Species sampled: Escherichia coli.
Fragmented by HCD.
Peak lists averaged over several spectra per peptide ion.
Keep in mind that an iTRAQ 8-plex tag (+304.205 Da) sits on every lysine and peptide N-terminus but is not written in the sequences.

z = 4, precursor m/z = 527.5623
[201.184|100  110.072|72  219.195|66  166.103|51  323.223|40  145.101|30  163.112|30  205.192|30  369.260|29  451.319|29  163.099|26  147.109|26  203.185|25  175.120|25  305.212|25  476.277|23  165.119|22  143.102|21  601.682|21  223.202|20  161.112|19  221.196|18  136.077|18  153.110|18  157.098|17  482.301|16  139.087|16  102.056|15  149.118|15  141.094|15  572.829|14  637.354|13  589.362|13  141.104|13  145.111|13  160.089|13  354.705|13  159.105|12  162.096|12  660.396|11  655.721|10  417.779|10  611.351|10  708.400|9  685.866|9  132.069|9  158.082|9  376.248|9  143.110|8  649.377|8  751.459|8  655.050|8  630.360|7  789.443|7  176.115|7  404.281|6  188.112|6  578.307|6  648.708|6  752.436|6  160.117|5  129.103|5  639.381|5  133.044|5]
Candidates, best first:
* KYEDEINKR - very likely, 90%
Elemental formula: C72[13C]21H155N24[15N]3O27
Cleavages seen: 4 of 8
Residues whose order the peaks leave open: Y2-D4, I6-K8
Fragment annotation: b(1)(2+) 369.260, y(1) 175.120, intact tag 305.212, Imm-Y 136.077, y(5)(2+) 482.301, Imm-E 102.056, b(4)(2+) 572.829, b(5)(2+) 637.354, y(4)(2+) 417.779, y(8)(2+) 685.866